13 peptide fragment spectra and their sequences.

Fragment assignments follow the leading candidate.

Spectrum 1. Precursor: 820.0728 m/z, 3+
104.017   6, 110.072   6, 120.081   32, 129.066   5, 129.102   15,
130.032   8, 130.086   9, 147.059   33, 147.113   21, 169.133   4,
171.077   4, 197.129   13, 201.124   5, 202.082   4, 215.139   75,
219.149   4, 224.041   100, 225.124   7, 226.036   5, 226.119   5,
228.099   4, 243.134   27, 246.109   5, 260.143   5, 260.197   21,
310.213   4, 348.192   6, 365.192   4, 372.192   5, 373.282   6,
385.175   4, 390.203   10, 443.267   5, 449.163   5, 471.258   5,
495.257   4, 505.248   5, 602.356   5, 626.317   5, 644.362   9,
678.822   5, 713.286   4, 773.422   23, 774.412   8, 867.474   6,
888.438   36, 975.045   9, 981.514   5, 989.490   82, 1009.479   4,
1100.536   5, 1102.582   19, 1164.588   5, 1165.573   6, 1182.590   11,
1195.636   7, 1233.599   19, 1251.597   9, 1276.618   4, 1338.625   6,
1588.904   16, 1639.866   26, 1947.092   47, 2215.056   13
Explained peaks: {"147.11": "y1 +K", "260.20": "y2 +L", "373.28": "y3 +I", "602.36": "y5 +ND", "773.42": "y7 +GN", "888.44": "y8 +D", "989.49": "y9 +T", "495.26": "y9 2+", "1102.58": "y10 +L", "1276.62": "y11 +C[+71.0371]", "243.13": "b2 +EI", "390.20": "b3 +F", "867.47": "b7", "981.51": "b8 +N", "1182.59": "b10 +SN", "678.82": "b11 2+ +C[+71.0371]", "129.10": "y1-H2O", "130.09": "y1-NH3", "225.12": "b2-H2O", "372.19": "b3-H2O", "471.26": "b4-H2O", "1164.59": "b10-H2O", "1165.57": "b10-NH3", "1338.63": "b11-H2O", "215.14": "a2", "202.08": "internal NS", "365.19": "internal VQH", "110.07": "imm. H", "120.08": "imm. F"}
Shortlist:
1) EIFVQHLNSNC[+71.0371]LTDGNNDILK - fairly high, 90%
Taxon: Bacillus subtilis

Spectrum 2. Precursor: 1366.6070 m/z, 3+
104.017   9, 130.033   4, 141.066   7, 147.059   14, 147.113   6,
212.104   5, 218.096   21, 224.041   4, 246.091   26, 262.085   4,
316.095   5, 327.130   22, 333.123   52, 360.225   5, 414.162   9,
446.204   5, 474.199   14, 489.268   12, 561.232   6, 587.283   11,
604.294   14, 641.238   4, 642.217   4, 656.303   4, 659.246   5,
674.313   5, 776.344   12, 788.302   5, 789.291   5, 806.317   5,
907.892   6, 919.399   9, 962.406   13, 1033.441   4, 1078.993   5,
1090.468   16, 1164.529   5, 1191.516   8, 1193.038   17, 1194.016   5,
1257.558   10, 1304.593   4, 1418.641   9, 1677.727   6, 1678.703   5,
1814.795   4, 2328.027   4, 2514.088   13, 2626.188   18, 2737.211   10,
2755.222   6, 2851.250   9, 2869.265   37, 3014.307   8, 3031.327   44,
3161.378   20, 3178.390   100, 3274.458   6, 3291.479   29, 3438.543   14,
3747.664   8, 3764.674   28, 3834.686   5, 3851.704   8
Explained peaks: {"147.11": "y1 +K", "360.23": "y3 +NV", "489.27": "y4 +E", "604.29": "y5 +D", "776.34": "y7 +GD", "962.41": "y9 +GE", "1033.44": "y10 +A", "1090.47": "y11 +G", "1191.52": "y12 +T", "1304.59": "y13 +L", "1418.64": "y14 +N", "1677.73": "y17 +SGD", "1814.80": "y18 +H", "907.89": "y18 2+", "1078.99": "y22 2+", "2328.03": "y24 +GN", "1164.53": "y24 2+", "1193.04": "y25 2+ +G", "2514.09": "y26 +E", "1257.56": "y26 2+", "2755.22": "y28 +QL", "2869.27": "y29 +N", "246.09": "b2 +C[+71.0371]A", "333.12": "b3 +S", "659.25": "b6 +PND", "806.32": "b7 +F", "919.40": "b8 +I", "2737.21": "y28-H2O", "2851.25": "y29-H2O", "3014.31": "y30-H2O", "3161.38": "y31-H2O", "3274.46": "y32-H2O", "3747.66": "y36-H2O", "641.24": "b6-H2O", "642.22": "b6-NH3", "788.30": "b7-H2O", "789.29": "b7-NH3", "147.06": "a1", "218.10": "a2", "212.10": "internal PN", "327.13": "internal PND", "414.16": "internal SPND", "474.20": "internal PNDF", "587.28": "internal PNDFI"}
Shortlist:
1) C[+71.0371]ASPNDFIFYNQLEGGNGSVVHSGDNLTGAGEGDDENVK - fairly high, 90%
Taxon: Bacillus subtilis

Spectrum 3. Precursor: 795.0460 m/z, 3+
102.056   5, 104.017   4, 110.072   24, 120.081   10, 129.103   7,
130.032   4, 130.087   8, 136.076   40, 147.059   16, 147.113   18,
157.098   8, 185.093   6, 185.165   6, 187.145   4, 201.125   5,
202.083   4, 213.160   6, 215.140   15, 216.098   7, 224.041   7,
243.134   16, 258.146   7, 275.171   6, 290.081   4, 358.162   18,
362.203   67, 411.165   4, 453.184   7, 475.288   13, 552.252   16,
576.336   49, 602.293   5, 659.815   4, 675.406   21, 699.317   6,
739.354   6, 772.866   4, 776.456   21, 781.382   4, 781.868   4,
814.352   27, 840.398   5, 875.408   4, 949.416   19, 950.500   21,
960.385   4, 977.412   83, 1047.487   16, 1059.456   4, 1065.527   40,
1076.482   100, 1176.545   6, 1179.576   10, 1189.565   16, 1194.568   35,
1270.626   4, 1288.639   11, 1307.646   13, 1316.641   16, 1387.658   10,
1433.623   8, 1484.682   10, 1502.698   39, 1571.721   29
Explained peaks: {"147.11": "y1 +K", "275.17": "y2 +Q", "362.20": "y3 +S", "475.29": "y4 +I", "576.34": "y5 +T", "675.41": "y6 +V", "776.46": "y7 +T", "950.50": "y8 +C[+71.0371]", "1065.53": "y9 +D", "1194.57": "y10 +E", "1307.65": "y11 +L", "202.08": "b2 +NS", "453.18": "b5 +GGH", "552.25": "b6 +V", "699.32": "b7 +F", "814.35": "b8 +D", "977.41": "b9 +Y", "1076.48": "b10 +V", "1189.57": "b11 +L", "1433.62": "b13 +ED", "129.10": "y1-H2O", "130.09": "y1-NH3", "258.15": "y2-NH3", "960.39": "b9-NH3", "1059.46": "b10-NH3", "949.42": "a9", "185.17": "internal VL-CO", "187.15": "internal TI-CO", "201.13": "internal TV", "213.16": "internal VL", "215.14": "internal TI", "216.10": "internal SQ", "243.13": "internal LE", "290.08": "internal DC[+71.0371]", "358.16": "internal LED", "102.06": "imm. E", "110.07": "imm. H", "120.08": "imm. F", "136.08": "imm. Y"}
Shortlist:
1) NSGGHVFDYVLEDC[+71.0371]TVTISQK - fairly high, 90%
Taxon: Bacillus subtilis

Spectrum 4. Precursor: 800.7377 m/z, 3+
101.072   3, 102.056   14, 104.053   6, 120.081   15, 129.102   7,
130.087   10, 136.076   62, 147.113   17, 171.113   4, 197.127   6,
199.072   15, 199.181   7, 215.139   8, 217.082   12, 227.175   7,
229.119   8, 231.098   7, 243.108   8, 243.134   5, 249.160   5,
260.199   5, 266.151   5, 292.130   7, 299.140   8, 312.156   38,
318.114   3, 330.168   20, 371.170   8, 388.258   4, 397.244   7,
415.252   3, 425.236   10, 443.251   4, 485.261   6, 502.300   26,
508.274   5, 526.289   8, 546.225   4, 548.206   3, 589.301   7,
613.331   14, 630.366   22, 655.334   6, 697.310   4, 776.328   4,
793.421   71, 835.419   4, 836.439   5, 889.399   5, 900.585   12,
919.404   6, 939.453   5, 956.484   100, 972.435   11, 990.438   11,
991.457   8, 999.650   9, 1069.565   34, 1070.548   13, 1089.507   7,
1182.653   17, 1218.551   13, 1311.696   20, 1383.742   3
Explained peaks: {"147.11": "y1 +K", "260.20": "y2 +L", "388.26": "y3 +Q", "502.30": "y4 +N", "630.37": "y5 +Q", "793.42": "y6 +Y", "956.48": "y7 +Y", "1069.57": "y8 +L", "1182.65": "y9 +L", "1311.70": "y10 +E", "217.08": "b2 +ES", "330.17": "b3 +L", "443.25": "b4 +I", "919.40": "b8", "990.44": "b9 +A", "1089.51": "b10 +V", "1218.55": "b11 +E", "129.10": "y1-H2O", "130.09": "y1-NH3", "613.33": "y5-NH3", "939.45": "y7-NH3", "199.07": "b2-H2O", "312.16": "b3-H2O", "425.24": "b4-H2O", "526.29": "b5-H2O", "655.33": "b6-H2O", "972.44": "b9-H2O", "102.06": "a1", "415.25": "a4", "171.11": "internal AV", "197.13": "internal IT-H2O", "199.18": "internal LI-CO", "215.14": "internal IT", "227.18": "internal LI", "229.12": "internal VE", "231.10": "internal TE", "243.11": "internal QN", "243.13": "internal EL", "292.13": "internal YQ", "318.11": "internal MDA", "371.17": "internal QNQ", "101.07": "imm. Q", "104.05": "imm. M", "136.08": "imm. Y"}
Shortlist:
1) ESLITEMDAVELLYYQNQLK - high, 99%
Mods: none; Formula: C107H170N24O36S; Taxon: Bacillus subtilis; Stretches of unproven order: E1-S2, T5-D8

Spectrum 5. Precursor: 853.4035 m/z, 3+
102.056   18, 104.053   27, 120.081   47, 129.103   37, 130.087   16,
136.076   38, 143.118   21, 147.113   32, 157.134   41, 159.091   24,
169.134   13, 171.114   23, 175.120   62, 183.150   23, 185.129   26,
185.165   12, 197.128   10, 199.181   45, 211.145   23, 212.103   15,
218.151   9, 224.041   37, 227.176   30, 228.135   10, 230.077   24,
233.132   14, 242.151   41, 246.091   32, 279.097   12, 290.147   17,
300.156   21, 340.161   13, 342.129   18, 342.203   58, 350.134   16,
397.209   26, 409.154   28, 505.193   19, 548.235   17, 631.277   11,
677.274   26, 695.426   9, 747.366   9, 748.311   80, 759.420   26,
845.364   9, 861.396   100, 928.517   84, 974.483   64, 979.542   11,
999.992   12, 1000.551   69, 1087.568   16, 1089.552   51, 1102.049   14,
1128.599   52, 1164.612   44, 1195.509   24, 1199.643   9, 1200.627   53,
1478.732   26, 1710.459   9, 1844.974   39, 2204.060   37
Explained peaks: {"175.12": "y1 +R", "290.15": "y2 +D", "548.24": "y4 +EE", "677.27": "y5 +E", "748.31": "y6 +A", "861.40": "y7 +I", "974.48": "y8 +I", "1087.57": "y9 +L", "246.09": "b2 +MN", "409.15": "b3 +Y", "845.36": "b7", "300.16": "internal LGE", "397.21": "internal PLGE", "102.06": "imm. E", "104.05": "imm. M", "136.08": "imm. Y"}
Shortlist:
1) MNYYTTAETPLGELIIAEEEDR - high, 99%
Mods: none; Formula: C111H172N26O41S; Taxon: Bacillus subtilis; Stretches of unproven order: M1-N2, Y4-A7, E8-E13

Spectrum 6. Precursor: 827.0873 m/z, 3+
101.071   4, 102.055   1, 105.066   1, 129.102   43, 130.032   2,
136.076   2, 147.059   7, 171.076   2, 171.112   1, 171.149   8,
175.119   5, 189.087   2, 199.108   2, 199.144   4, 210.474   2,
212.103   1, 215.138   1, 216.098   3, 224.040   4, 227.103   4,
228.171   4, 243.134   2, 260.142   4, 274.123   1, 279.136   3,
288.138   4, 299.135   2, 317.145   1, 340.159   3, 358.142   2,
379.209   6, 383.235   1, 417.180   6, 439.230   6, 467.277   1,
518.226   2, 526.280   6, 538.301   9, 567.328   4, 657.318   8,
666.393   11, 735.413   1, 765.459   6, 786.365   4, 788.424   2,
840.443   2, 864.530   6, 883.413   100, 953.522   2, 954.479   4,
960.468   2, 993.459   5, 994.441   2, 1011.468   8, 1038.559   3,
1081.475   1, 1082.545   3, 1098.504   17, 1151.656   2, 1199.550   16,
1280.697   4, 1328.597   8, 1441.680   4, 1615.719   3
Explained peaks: {"175.12": "y1 +R", "379.21": "y3 +GF", "526.28": "y4 +F", "657.32": "y5 +M", "786.37": "y6 +E", "883.41": "y7 +P", "1011.47": "y8 +Q", "1098.50": "y9 +S", "1199.55": "y10 +T", "1328.60": "y11 +E", "1441.68": "y12 +L", "1615.72": "y13 +C[+71.0371]", "199.14": "b2 +VV", "666.39": "b7", "765.46": "b8 +V", "383.24": "b8 2+", "864.53": "b9 +V", "1151.66": "b11 +C[+71.0371]L", "1280.70": "b12 +E", "993.46": "y8-H2O", "994.44": "y8-NH3", "1081.48": "y9-NH3", "567.33": "b11-H2O 2+", "171.15": "a2", "171.08": "internal TS-H2O", "189.09": "internal TS", "199.11": "internal PE-CO", "212.10": "internal PGG", "215.14": "internal LE-CO", "216.10": "internal SQ", "227.10": "internal PE", "228.17": "internal VK", "243.13": "internal LE", "260.14": "internal C[+71.0371]L-CO", "274.12": "internal VC[+71.0371]", "288.14": "internal C[+71.0371]L", "299.14": "internal TSQ-H2O", "317.15": "internal TSQ", "340.16": "internal PGGQ", "358.14": "internal PEM", "417.18": "internal C[+71.0371]LE", "439.23": "internal PGGQV", "518.23": "internal C[+71.0371]LET", "538.30": "internal PGGQVV", "101.07": "imm. Q", "102.06": "imm. E"}
Shortlist:
1) VVKPGGQVVC[+71.0371]LETSQPEMFGFR - fairly high, 90%
Taxon: Bacillus subtilis

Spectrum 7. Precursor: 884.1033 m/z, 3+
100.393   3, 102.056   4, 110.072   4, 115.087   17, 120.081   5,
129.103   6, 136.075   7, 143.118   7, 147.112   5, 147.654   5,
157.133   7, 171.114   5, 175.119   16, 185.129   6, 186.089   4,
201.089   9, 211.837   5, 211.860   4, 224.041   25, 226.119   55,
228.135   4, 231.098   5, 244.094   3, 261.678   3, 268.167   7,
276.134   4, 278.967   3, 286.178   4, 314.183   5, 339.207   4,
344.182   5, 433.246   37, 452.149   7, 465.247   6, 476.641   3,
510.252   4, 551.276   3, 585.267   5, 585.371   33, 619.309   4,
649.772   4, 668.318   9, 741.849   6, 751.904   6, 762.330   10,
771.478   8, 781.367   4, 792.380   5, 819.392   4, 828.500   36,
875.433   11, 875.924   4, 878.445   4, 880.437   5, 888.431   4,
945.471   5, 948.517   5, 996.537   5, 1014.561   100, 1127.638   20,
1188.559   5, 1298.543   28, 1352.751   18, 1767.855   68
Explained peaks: {"175.12": "y1 +R", "585.37": "y5", "771.48": "y7 +SV", "828.50": "y8 +G", "1014.56": "y10 +GE", "1127.64": "y11 +I", "1352.75": "y13 +PQ", "201.09": "b2 +AE", "781.37": "b7", "880.44": "b8 +V", "585.27": "b10 2+ +C[+71.0371]D", "1298.54": "b11 +E", "649.77": "b11 2+", "762.33": "b13 2+ +PQ", "996.54": "y10-H2O", "143.12": "internal IG-CO", "171.11": "internal IG", "226.12": "internal PQ", "244.09": "internal GEG", "102.06": "imm. E", "110.07": "imm. H"}
Shortlist:
1) AEGWIHSVC[+71.0371]DEPQIGEGSVPTVLR - fairly high, 90%
Taxon: Bacillus subtilis

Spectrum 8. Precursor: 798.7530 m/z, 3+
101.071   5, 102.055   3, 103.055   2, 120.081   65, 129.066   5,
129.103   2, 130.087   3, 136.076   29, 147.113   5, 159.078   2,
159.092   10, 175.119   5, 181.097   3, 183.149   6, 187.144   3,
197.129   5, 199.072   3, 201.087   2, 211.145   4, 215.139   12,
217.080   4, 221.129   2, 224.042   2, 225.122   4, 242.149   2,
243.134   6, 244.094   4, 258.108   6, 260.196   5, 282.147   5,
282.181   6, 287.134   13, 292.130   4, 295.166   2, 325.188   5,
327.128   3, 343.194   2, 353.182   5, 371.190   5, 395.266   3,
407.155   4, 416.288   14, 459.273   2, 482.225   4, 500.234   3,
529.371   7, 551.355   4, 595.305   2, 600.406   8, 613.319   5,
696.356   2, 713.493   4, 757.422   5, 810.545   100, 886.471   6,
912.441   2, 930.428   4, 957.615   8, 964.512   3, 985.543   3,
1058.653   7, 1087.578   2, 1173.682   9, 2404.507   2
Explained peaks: {"147.11": "y1 +K", "260.20": "y2 +L", "416.29": "y4 +GV", "529.37": "y5 +I", "600.41": "y6 +A", "713.49": "y7 +L", "810.55": "y8 +P", "957.62": "y9 +F", "1058.65": "y10 +T", "1173.68": "y11 +D", "243.13": "b2 +EL", "371.19": "b4 +GA", "500.23": "b5 +E", "613.32": "b6 +L", "930.43": "b9 +TSE", "129.10": "y1-H2O", "130.09": "y1-NH3", "225.12": "b2-H2O", "282.15": "b3-H2O", "353.18": "b4-H2O", "482.23": "b5-H2O", "595.31": "b6-H2O", "696.36": "b7-H2O", "912.44": "b9-H2O", "102.06": "a1", "215.14": "a2", "129.07": "internal GA", "183.15": "internal PL-CO", "199.07": "internal SE-H2O", "201.09": "internal AE", "211.15": "internal PL", "217.08": "internal SE", "242.15": "internal LGA", "244.09": "internal QD", "258.11": "internal GAE", "282.18": "internal PLA", "292.13": "internal YQ", "395.27": "internal PLAI", "407.16": "internal YQD", "551.36": "internal PLAIGV", "101.07": "imm. Q", "120.08": "imm. F", "136.08": "imm. Y"}
Shortlist:
1) ELGAELTSEYQDTFPLAIGVLK - high, 99%
Mods: none; Formula: C109H172N24O36; Taxon: Bacillus subtilis; Stretches of unproven order: E1-L2, G3-A4, T7-E9, Y10-Q11, G19-V20

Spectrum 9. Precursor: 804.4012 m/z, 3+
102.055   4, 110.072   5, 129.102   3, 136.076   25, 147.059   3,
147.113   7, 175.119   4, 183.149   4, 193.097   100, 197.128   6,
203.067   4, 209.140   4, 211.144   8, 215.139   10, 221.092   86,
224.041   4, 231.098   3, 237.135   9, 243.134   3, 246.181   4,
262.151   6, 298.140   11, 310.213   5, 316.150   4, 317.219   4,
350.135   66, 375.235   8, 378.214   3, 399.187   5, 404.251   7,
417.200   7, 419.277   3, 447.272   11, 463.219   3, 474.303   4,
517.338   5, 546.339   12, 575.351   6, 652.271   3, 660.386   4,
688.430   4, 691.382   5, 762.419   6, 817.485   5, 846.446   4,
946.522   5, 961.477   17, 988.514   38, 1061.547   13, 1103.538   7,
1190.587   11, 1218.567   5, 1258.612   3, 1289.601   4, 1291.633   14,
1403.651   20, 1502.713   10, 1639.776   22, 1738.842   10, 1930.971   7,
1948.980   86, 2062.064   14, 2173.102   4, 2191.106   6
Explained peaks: {"147.11": "y1 +K", "246.18": "y2 +V", "317.22": "y3 +A", "404.25": "y4 +S", "517.34": "y5 +L", "691.38": "y6 +C[+71.0371]", "762.42": "y7 +A", "988.51": "y9 +PE", "1103.54": "y10 +D", "1218.57": "y11 +D", "1289.60": "y12 +A", "1403.65": "y13 +N", "1502.71": "y14 +V", "1639.78": "y15 +H", "1738.84": "y16 +V", "1948.98": "y18 +PI", "2062.06": "y19 +I", "2191.11": "y20 +E", "221.09": "b2 +GY", "350.14": "b3 +E", "463.22": "b4 +I", "129.10": "y1-H2O", "1930.97": "y18-H2O", "2173.10": "y20-H2O", "1291.63": "b12-NH3", "193.10": "a2", "183.15": "internal IP-CO", "209.14": "internal VH-CO", "211.14": "internal IP", "215.14": "internal EI-CO", "237.14": "internal VH", "243.13": "internal EI", "298.14": "internal PEA", "310.21": "internal PIV", "447.27": "internal PIVH", "546.34": "internal PIVHV", "660.39": "internal PIVHVN", "102.06": "imm. E", "110.07": "imm. H", "136.08": "imm. Y"}
Shortlist:
1) GYEIPIVHVNADDPEAC[+71.0371]LSAVK - fairly high, 90%
Taxon: Bacillus subtilis

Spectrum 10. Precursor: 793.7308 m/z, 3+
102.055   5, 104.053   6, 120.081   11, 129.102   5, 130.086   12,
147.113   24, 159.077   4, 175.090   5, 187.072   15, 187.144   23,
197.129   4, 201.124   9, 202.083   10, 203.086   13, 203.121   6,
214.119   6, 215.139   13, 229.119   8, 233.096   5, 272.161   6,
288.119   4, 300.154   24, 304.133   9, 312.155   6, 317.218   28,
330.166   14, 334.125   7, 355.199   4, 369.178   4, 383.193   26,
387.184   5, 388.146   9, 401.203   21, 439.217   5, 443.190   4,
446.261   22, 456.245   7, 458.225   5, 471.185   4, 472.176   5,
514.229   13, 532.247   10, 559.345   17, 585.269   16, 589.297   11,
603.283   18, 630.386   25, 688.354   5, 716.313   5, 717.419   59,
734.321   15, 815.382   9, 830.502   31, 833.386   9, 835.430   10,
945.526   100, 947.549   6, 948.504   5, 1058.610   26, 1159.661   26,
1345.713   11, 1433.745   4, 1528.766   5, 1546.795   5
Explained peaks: {"147.11": "y1 +K", "317.22": "y3 +GI", "446.26": "y4 +E", "559.35": "y5 +I", "630.39": "y6 +A", "717.42": "y7 +S", "830.50": "y8 +L", "945.53": "y9 +D", "1058.61": "y10 +I", "1159.66": "y11 +T", "1345.71": "y13 +GE", "1546.80": "y15 +NS", "187.07": "b2 +AD", "300.15": "b3 +L", "401.20": "b4 +T", "532.25": "b5 +M", "603.28": "b6 +A", "734.32": "b7 +M", "833.39": "b8 +V", "129.10": "y1-H2O", "130.09": "y1-NH3", "1528.77": "y15-H2O", "383.19": "b4-H2O", "514.23": "b5-H2O", "585.27": "b6-H2O", "716.31": "b7-H2O", "815.38": "b8-H2O", "159.08": "a2", "272.16": "a3", "175.09": "internal MA-CO", "187.14": "internal LT-CO", "197.13": "internal LT-H2O", "201.12": "internal LS", "202.08": "internal NS", "203.09": "internal MA", "214.12": "internal VN", "215.14": "internal LT", "229.12": "internal DL", "233.10": "internal TM", "288.12": "internal GET", "304.13": "internal TMA", "312.16": "internal DLT-H2O", "330.17": "internal DLT", "334.13": "internal MAM", "388.15": "internal NSGE", "102.06": "imm. E", "104.05": "imm. M"}
Shortlist:
1) ADLTMAMVNSGETIDLSAIEGIK - high, 99%
Mods: none; Formula: C100H171N25O37S2; Taxon: Bacillus subtilis; Stretches of unproven order: A1-D2, N9-S10, G11-E12, G21-I22

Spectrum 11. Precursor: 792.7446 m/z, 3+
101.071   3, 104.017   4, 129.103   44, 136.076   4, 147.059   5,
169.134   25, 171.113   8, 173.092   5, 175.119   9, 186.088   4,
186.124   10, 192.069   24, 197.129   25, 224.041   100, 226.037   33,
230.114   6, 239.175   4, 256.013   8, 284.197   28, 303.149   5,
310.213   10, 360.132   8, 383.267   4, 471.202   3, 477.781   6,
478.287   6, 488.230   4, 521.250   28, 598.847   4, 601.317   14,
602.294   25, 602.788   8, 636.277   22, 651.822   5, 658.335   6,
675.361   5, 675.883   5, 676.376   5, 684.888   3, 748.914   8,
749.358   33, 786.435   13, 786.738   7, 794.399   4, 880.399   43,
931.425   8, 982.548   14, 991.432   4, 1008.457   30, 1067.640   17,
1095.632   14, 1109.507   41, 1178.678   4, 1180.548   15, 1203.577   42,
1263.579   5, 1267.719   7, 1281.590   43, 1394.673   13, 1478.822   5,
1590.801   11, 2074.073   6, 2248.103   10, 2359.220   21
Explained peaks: {"175.12": "y1 +R", "521.25": "y4 +SMQ", "636.28": "y5 +D", "749.36": "y6 +L", "880.40": "y7 +M", "1008.46": "y8 +Q", "1109.51": "y9 +T", "1180.55": "y10 +A", "1281.59": "y11 +T", "1394.67": "y12 +I", "1590.80": "y14 +PV", "2248.10": "y20", "303.15": "b2 +KC[+71.0371]", "488.23": "b4 +NA", "601.32": "b5 +L", "658.34": "b6 +G", "786.44": "b7 +K", "982.55": "b9 +PV", "1095.63": "b10 +I", "598.85": "b11 2+ +T", "1267.72": "b12 +A", "684.89": "b13 2+ +T", "748.91": "b14 2+ +Q", "2074.07": "b19", "991.43": "y8-NH3", "1263.58": "y11-H2O", "471.20": "b4-NH3", "1178.68": "b11-H2O", "675.88": "b13-H2O 2+", "676.38": "b13-NH3 2+", "1478.82": "b14-H2O", "1067.64": "a10", "786.74": "precursor-H2O 3+", "169.13": "internal PV-CO", "171.11": "internal LG", "173.09": "internal TA", "186.09": "internal NA", "186.12": "internal GK", "197.13": "internal PV", "230.11": "internal TQ", "310.21": "internal PVI", "360.13": "internal C[+71.0371]NA", "101.07": "imm. Q"}
Shortlist:
1) KC[+71.0371]NALGKPVITATQMLDSMQR - fairly high, 90%
Taxon: Bacillus subtilis

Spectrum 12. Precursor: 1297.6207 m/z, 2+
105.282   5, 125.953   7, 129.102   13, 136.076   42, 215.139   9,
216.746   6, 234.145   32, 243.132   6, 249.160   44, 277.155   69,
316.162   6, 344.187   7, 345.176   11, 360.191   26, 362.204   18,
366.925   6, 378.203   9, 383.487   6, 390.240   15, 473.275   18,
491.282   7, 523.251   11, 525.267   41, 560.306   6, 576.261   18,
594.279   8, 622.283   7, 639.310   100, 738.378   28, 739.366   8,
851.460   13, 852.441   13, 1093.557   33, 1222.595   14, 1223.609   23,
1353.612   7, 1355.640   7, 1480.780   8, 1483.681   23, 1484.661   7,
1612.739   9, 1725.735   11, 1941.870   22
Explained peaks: {"234.15": "y2 +SK", "362.20": "y3 +Q", "525.27": "y4 +Y", "639.31": "y5 +N", "738.38": "y6 +V", "851.46": "y7 +L", "1093.56": "y9 +NQ", "277.16": "b2 +LY", "390.24": "b3 +I", "491.28": "b4 +T", "129.10": "y1-H2O", "345.18": "y3-NH3", "622.28": "y5-NH3", "473.28": "b4-H2O", "249.16": "a2", "215.14": "internal IT", "243.13": "internal EL", "360.19": "internal YIT-H2O", "378.20": "internal YIT", "136.08": "imm. Y"}
Shortlist:
1) LYITYSELEEMENQLVNYQSK - high, 99%
Mods: none; Formula: C115H176N26O40S; Taxon: Bacillus subtilis; Stretches of unproven order: L1-Y2, Y5-E12, N13-Q14, S20-K21

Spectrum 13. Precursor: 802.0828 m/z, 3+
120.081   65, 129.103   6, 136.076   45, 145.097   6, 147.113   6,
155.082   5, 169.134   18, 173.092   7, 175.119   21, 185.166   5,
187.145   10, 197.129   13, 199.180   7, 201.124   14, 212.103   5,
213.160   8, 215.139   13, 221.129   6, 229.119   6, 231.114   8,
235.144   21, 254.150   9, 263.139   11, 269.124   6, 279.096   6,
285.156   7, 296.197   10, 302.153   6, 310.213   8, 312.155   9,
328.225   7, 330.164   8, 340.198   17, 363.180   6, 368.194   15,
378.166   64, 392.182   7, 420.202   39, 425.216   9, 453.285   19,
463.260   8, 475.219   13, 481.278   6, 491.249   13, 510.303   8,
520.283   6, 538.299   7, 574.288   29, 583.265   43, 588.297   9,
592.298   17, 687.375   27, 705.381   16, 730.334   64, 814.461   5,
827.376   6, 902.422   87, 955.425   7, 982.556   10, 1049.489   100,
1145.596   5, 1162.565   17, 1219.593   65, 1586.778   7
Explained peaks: {"175.12": "y1 +R", "363.18": "y3 +GM", "420.20": "y4 +G", "583.27": "y5 +Y", "730.33": "y6 +F", "902.42": "y8 +TA", "1049.49": "y9 +F", "1162.57": "y10 +L", "1219.59": "y11 +G", "1586.78": "y16", "263.14": "b2 +VY", "378.17": "b3 +D", "491.25": "b4 +I", "592.30": "b5 +T", "705.38": "b6 +I", "574.29": "b5-H2O", "687.38": "b6-H2O", "235.14": "a2", "145.10": "internal TA-CO", "155.08": "internal GP", "169.13": "internal PV-CO", "173.09": "internal TA", "187.15": "internal IT-CO", "197.13": "internal PV", "201.12": "internal DI-CO", "212.10": "internal GGP", "215.14": "internal IT", "229.12": "internal DI", "254.15": "internal GPV", "269.12": "internal GGGP", "279.10": "internal YD", "285.16": "internal IGGG", "310.21": "internal ITI-H2O", "312.16": "internal DIT-H2O", "328.23": "internal ITI", "330.16": "internal DIT", "392.18": "internal YDI", "120.08": "imm. F", "136.08": "imm. Y"}
Shortlist:
1) VYDITIIGGGPVGLFTAFYGGMR - high, 99%
Mods: none; Formula: C113H170N26O30S; Taxon: Bacillus subtilis; Stretches of unproven order: V1-Y2, G8-V12, T16-A17, G21-M22

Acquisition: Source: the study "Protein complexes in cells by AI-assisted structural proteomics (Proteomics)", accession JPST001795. Species of origin: Bacillus subtilis subsp. subtilis str. 168. Digestion enzyme: trypsin. The mass spectrometer was Q Exactive.